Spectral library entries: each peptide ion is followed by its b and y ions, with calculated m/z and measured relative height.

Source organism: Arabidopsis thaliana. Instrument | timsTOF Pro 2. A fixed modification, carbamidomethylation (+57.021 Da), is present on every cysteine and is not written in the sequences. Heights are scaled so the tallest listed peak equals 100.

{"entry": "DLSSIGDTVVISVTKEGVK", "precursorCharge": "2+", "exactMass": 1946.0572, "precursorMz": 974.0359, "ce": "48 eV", "mass": [229.118,403.182,432.245,516.266,560.340,573.288,661.388,760.456,789.362,847.488,888.431,960.572,987.499,1059.641,1100.583,1158.709,1259.757,1374.784,1431.805], "i": [84,100,83,52,53,20,70,42,26,67,32,42,32,17,47,8,38,70,36], "label": ["b(2)","b(4)","y(4)","b(5)","y(5)","b(6)","y(6)","y(7)","b(8)","y(8)","b(9)","y(9)","b(10)","y(10)","b(11)","y(11)","y(12)","y(13)","y(14)"]}

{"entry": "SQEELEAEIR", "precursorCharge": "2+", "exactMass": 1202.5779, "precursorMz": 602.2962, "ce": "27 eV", "mass": [288.203,345.140,474.183,488.283,617.325,730.409,859.452,988.495], "i": [64,100,86,40,55,69,82,52], "label": ["y(2)","b(3)","b(4)","y(4)","y(5)","y(6)","y(7)","y(8)"]}

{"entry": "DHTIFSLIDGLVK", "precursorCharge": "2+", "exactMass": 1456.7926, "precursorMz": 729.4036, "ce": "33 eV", "mass": [354.141,701.325,844.514,991.582,1099.542,1205.714], "i": [67,15,100,19,84,8], "label": ["b(3)","b(6)","y(8)","y(9)","b(10)","y(11)"]}

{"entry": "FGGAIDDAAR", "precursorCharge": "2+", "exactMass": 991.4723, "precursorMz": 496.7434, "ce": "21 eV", "mass": [205.097,262.119,333.156,432.220,446.240,547.247,660.331,731.368,747.331,788.390,845.411], "i": [36,25,43,39,27,54,74,100,41,89,69], "label": ["b(2)","b(3)","b(4)","y(4)","b(5)","y(5)","y(6)","y(7)","b(8)","y(8)","y(9)"]}

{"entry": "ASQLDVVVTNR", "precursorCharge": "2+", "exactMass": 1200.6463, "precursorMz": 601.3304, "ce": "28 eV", "mass": [287.135,289.162,390.210,489.278,515.246,588.346,687.415,713.383,802.442,915.526,1027.542,1043.584], "i": [80,100,43,62,62,35,51,91,48,56,25,37], "label": ["b(3)","y(2)","y(3)","y(4)","b(5)","y(5)","y(6)","b(7)","y(7)","y(8)","b(10)","y(9)"]}

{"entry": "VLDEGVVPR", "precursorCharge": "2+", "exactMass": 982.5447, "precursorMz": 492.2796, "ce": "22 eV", "mass": [272.172,371.240,457.229,527.330,656.373,771.400,884.484], "i": [52,48,61,64,68,15,100], "label": ["y(2)","y(3)","b(4)","y(5)","y(6)","y(7)","y(8)"]}

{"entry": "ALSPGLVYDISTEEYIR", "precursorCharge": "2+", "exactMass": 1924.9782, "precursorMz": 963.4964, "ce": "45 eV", "mass": [272.160,369.213,451.266,539.319,580.309,638.387,801.451,810.399,897.431,1010.515,1288.606,1387.674,1557.780], "i": [75,47,90,77,72,100,51,54,69,72,50,73,64], "label": ["b(3)","b(4)","y(3)","b(6)","y(4)","b(7)","b(8)","y(6)","y(7)","y(8)","y(10)","y(11)","y(13)"]}

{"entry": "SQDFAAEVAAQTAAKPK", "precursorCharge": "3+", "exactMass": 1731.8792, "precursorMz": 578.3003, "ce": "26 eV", "mass": [331.125,443.261,443.298,478.193,514.335,549.230,592.835,615.382,628.354,701.888,749.310,759.402,814.478,885.515,984.584], "i": [66,82,95,47,47,49,100,77,44,45,22,74,42,31,58], "label": ["b(3)","y(9)++","y(4)","b(4)","y(5)","b(5)","y(12)++","y(6)","y(13)++","y(14)++","b(7)","y(15)++","y(8)","y(9)","y(10)"]}

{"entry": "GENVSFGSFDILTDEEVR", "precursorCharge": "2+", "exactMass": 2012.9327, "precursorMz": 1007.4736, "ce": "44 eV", "mass": [301.114,487.215,532.273,748.347,778.337,925.405,974.515,1089.542,1153.516,1236.611,1380.664], "i": [64,71,68,50,76,88,61,8,34,100,55], "label": ["b(3)","b(5)","y(4)","y(6)","b(8)","b(9)","y(8)","y(9)","b(11)","y(10)","y(12)"]}

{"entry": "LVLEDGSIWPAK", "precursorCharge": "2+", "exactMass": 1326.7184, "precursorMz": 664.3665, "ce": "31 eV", "mass": [213.160,315.203,501.282,827.451,873.446,1002.489,1115.573], "i": [100,65,63,63,50,81,61], "label": ["b(2)","y(3)","y(4)","b(8)","y(8)","y(9)","y(10)"]}

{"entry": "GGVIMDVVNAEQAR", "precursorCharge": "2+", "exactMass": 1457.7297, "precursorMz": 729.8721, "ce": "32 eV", "mass": [214.119,246.156,327.203,458.243,573.270,574.294,688.337,771.407,787.406,886.474,1001.501,1132.542], "i": [48,24,60,35,13,91,49,34,100,26,55,31], "label": ["b(3)","y(2)","b(4)","b(5)","b(6)","y(5)","y(6)","b(8)","y(7)","y(8)","y(9)","y(10)"]}

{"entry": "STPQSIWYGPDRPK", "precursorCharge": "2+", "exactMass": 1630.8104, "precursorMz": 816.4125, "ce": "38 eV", "mass": [400.267,612.346,832.431,1018.510,1131.595,1218.627], "i": [76,100,29,15,64,59], "label": ["y(3)","y(5)","y(7)","y(8)","y(9)","y(10)"]}